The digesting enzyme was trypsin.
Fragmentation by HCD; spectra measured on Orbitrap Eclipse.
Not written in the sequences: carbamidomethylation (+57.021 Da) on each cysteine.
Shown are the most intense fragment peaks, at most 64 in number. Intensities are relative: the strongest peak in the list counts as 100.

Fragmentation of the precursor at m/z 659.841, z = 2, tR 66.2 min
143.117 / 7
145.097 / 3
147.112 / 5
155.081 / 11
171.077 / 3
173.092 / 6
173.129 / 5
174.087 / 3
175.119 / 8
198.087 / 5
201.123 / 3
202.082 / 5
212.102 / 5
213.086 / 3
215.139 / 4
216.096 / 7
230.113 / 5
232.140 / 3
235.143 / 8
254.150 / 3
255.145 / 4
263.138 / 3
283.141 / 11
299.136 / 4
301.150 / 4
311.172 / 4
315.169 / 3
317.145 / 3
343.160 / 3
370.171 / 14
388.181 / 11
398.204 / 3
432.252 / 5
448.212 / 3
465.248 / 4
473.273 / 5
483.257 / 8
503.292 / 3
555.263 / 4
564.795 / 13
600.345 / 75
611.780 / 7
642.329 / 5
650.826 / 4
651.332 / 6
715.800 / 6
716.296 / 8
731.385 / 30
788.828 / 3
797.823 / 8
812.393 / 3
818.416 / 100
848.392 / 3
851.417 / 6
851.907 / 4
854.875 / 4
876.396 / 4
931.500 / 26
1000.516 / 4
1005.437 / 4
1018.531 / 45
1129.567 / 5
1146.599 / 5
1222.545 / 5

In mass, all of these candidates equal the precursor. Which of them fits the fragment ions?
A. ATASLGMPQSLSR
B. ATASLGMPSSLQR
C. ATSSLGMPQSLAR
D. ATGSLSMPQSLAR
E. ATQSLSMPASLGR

E, which is ATQSLSMPASLGR.

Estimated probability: 99%
Assigned peaks: 175.119 = y1, 232.140 = y2, 432.252 = y4, 503.292 = y5, 600.345 = y6, 731.385 = y7, 818.416 = y8, 931.500 = y9, 1018.531 = y10, 1146.599 = y11, 173.092 = b2, 301.150 = b3, 388.181 = b4, 1000.516 = y10-H2O, 1129.567 = y11-NH3, 564.795 = y11-H2O²⁺, 155.081 = b2-H2O, 283.141 = b3-H2O, 370.171 = b4-H2O, 483.257 = b5-H2O, 145.097 = a2, 651.332 = precursor-NH3²⁺, 173.129 = int SL-CO, 198.087 = int QS-H2O, 201.123 = int SL, 212.102 = int TQ-H2O, 216.096 = int QS, 230.113 = int TQ, 299.136 = int TQS-H2O, 317.145 = int TQS